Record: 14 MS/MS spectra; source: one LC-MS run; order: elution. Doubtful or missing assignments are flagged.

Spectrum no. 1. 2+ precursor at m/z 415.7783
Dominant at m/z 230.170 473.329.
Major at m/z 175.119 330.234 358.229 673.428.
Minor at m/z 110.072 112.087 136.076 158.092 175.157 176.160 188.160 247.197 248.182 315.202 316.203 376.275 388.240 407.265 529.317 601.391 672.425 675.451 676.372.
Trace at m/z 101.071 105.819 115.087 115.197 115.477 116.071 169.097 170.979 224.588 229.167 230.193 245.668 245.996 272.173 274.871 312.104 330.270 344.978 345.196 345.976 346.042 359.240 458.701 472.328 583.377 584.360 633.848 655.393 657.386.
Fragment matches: none
Top hit: unidentified

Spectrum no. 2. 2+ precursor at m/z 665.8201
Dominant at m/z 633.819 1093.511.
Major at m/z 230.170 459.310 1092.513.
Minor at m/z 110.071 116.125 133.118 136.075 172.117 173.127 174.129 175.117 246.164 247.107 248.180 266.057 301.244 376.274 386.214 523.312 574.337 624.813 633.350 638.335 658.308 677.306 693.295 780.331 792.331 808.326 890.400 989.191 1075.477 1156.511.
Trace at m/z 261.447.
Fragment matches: none
Top hit: unassigned

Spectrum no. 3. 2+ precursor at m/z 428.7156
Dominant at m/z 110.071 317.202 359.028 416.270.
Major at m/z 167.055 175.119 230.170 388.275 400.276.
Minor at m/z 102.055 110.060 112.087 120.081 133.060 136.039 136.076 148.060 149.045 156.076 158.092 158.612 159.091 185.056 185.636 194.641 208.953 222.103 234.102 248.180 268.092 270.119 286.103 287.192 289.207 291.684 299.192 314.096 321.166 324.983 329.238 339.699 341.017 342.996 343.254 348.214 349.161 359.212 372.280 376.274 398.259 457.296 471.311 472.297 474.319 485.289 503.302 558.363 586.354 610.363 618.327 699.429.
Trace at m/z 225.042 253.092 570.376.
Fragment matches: none
Top hit: none found

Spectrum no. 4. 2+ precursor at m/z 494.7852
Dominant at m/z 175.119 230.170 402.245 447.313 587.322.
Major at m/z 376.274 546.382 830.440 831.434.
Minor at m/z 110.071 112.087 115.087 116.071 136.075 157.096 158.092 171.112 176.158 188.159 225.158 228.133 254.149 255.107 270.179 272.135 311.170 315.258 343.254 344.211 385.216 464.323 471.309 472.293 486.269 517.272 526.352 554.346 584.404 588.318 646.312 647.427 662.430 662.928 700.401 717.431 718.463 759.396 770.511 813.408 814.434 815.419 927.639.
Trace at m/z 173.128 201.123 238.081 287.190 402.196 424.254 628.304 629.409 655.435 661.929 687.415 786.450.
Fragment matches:
175.119	y1 +R
402.245	y4 +LGG
517.272	y5 +D
646.312	y6 +E
343.254	b1 +[+229.1629]-L
472.293	b2 +E
587.322	b3 +D
700.401	b4 +L
158.092	y1-NH3
272.135	y3-NH3
385.216	y4-NH3
628.304	y6-H2O
315.258	a1
486.269	prec-NH3^2+
228.133	int LGG
112.087	immonium R-NH3
230.170	intact tag
Top hit: [+229.1629]-LEDLGGR
Assignment confidence: 20%
Alternatives: [+229.1629]-LELDGGR (15%)

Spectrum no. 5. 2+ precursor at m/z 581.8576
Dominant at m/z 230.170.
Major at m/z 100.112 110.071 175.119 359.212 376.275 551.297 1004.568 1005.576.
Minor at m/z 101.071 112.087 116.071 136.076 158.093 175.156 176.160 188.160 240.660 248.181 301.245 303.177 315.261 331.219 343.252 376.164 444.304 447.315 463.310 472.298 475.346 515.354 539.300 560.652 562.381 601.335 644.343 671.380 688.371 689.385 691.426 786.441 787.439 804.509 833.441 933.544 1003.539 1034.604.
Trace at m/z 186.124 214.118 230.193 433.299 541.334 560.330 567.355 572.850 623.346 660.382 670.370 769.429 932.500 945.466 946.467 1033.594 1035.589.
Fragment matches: none
Top hit: not identified

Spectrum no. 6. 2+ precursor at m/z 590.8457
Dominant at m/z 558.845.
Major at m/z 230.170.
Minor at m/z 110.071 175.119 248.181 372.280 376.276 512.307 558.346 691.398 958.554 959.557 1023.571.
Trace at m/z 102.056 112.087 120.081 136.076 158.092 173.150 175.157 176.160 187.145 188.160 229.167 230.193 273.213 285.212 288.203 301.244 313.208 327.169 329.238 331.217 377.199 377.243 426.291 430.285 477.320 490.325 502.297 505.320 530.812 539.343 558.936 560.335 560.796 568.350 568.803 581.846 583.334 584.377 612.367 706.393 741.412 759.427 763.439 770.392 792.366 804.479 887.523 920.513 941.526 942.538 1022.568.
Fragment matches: none
Top hit: none found

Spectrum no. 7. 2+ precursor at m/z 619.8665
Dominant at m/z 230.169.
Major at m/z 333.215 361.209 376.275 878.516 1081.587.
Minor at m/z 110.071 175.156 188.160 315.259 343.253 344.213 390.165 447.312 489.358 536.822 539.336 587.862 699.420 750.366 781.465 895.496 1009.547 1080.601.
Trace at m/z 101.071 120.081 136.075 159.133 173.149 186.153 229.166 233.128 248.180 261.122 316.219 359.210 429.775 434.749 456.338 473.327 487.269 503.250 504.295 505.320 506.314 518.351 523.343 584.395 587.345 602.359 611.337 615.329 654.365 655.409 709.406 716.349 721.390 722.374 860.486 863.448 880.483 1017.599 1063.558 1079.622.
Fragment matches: none
Top hit: no reliable match

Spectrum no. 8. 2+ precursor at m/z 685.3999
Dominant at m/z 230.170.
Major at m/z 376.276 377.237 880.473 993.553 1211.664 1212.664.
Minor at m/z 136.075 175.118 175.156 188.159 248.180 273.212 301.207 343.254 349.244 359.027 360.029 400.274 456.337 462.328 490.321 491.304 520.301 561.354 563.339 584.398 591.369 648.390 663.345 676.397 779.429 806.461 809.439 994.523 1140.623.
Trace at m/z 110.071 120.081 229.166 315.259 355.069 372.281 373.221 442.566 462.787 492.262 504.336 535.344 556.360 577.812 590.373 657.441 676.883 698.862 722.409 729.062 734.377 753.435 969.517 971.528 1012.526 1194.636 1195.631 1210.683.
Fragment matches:
376.276	y1 +K[+229.1629]
504.336	y2 +Q
561.354	y3 +G
648.390	y4 +S
779.429	y5 +M
880.473	y6 +T
993.553	y7 +I
377.237	b1 +[+229.1629]-F
490.321	b2 +I
591.369	b3 +T
722.409	b4 +M
809.439	b5 +S
994.523	b7 +GQ
349.244	a1
462.328	a2
676.397	prec-H2O^2+
676.883	prec-NH3^2+
120.081	immonium F
230.170	intact tag
Top hit: [+229.1629]-FITMSGQK[+229.1629]
Assignment confidence: 98%
Modified residues: a TMT 6/10/11-plex tag on the N-terminus and a TMT 6/10/11-plex tag on K8
Monoisotopic mass: 1368.7841 Da
Precursor mass error: +0.8 ppm
Intensity explained: 52%

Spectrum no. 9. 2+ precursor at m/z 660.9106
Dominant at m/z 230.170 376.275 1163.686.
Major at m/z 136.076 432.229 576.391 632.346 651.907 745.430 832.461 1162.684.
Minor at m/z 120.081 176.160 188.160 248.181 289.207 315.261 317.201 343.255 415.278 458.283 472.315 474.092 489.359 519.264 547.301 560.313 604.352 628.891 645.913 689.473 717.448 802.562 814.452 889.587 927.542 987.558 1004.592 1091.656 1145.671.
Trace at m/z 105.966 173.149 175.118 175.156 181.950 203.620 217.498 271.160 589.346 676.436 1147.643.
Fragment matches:
376.275	y1 +K[+229.1629]
489.359	y2 +L
576.391	y3 +S
689.473	y4 +L
343.255	b1 +[+229.1629]-L
458.283	b2 +D
632.346	b4 +SS
745.430	b5 +L
832.461	b6 +S
814.452	b6-H2O
927.542	b7-H2O
315.261	a1
604.352	a4
651.907	prec-H2O^2+
230.170	intact tag
Top hit: [+229.1629]-LDSSLSLK[+229.1629]
Assignment confidence: 85%
Modified residues: a TMT 6/10/11-plex tag on the N-terminus and a TMT 6/10/11-plex tag on K8
Monoisotopic mass: 1319.8066 Da
Precursor mass error: +0.0 ppm
Intensity explained: 53%

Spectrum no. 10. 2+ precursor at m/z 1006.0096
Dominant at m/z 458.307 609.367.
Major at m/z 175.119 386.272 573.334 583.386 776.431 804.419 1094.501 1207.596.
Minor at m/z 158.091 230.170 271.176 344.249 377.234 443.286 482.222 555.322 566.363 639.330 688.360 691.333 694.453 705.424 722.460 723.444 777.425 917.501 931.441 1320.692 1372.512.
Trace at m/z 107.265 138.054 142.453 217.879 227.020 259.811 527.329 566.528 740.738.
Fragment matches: none
Top hit: not identified

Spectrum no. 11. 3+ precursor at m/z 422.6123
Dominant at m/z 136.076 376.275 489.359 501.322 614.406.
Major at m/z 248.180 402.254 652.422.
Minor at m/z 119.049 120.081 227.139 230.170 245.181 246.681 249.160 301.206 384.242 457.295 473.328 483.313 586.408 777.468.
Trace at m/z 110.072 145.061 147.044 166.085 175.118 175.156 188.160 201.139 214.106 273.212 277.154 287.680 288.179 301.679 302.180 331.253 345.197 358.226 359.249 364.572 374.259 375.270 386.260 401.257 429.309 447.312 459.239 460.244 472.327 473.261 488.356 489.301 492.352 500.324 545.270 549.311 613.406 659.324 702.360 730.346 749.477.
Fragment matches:
376.275	y1 +K[+229.1629]
489.359	y2 +L
245.181	y2^2+
652.422	y3 +Y
501.322	b3 +[+229.1629]-SAI
614.406	b4 +L
777.468	b5 +Y
359.249	y1-NH3
483.313	b3-H2O
473.328	a3
586.408	a4
749.477	a5
249.160	int LY-CO
277.154	int LY
136.076	immonium Y
230.170	intact tag
Top hit: [+229.1629]-SAILYLK[+229.1629]
Assignment confidence: 35%

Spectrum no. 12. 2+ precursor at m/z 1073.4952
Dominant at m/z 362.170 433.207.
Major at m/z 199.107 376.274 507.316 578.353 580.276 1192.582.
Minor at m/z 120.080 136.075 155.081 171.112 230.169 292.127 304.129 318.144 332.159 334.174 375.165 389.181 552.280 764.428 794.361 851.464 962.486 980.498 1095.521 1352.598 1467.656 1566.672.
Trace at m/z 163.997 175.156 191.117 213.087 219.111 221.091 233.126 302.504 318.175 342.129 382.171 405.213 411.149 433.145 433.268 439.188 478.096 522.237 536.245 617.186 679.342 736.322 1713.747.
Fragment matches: none
Top hit: none found

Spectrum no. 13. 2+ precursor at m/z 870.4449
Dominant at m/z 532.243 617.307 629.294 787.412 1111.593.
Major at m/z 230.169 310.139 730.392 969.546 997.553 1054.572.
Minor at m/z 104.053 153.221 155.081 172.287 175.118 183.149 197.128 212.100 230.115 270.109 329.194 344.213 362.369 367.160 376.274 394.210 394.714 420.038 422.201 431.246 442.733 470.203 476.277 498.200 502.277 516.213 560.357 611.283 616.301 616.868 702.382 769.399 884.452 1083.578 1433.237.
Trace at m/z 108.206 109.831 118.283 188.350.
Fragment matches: none
Top hit: no reliable match

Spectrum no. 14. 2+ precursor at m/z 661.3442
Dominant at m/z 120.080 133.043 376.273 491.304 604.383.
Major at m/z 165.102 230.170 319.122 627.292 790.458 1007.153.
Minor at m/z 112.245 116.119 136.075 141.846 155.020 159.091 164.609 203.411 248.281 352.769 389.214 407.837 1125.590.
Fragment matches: none
Top hit: no confident match

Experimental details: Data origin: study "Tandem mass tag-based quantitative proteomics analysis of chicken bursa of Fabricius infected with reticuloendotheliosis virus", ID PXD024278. The biological material was derived from Gallus gallus. The study examines how reticuloendotheliosis virus infection changes the proteome of the chicken bursa of Fabricius over time. Uninfected control chickens were compared with chickens 7, 14, 21 and 28 days after intraperitoneal infection, three chickens per group, using TMT labelling with all groups pooled in each multiplexed set. Experimental condition: strain: specific-pathogen-free chicken; material: bursa of Fabricius; fraction: 5. The digestion used trypsin. The instrument in this experiment was Q Exactive Plus; ions were fragmented by HCD.